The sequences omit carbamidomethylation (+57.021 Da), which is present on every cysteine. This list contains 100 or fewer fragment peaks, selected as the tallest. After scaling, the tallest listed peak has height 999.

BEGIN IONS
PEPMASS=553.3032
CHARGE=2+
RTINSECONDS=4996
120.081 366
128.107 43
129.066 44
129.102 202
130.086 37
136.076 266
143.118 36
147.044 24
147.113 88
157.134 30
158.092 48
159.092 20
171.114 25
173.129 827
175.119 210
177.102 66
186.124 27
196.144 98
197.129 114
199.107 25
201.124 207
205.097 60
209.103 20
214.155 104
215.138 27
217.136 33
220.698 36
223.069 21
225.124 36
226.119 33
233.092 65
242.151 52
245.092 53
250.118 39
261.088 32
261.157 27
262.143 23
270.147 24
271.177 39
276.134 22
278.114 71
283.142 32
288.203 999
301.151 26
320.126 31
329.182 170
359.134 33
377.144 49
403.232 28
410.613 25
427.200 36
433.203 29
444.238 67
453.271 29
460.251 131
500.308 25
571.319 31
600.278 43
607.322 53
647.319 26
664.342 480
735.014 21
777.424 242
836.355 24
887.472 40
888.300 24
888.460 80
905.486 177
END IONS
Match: SIQIGFGDIR
Posterior probability: 99%
Formula: C49H80N14O15
Mass error: -0.8 ppm
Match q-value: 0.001
Measured neutral mass: 1104.592 Da
Stretches of unproven order: S1-I2
Assignments:
120.081  Imm-F
143.118  int. IG-28
158.092  y1-17
171.114  int. IG
173.129  a2
175.119  y1
177.102  int. GF-28
201.124  b2
205.097  int. GF
214.155  int. IQ-28
242.151  int. IQ
271.177  y2-17
288.203  y2
320.126  int. FGD
329.182  b3
377.144  int. GFGD
403.232  y3
444.238  y8-18^2
460.251  y4
607.322  y5
647.319  y6-17
664.342  y6
777.424  y7
887.472  y8-18
888.460  y8-17
905.486  y8

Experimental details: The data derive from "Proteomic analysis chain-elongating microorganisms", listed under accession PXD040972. Proteins were digested with trypsin. Measured on Q Exactive (HCD).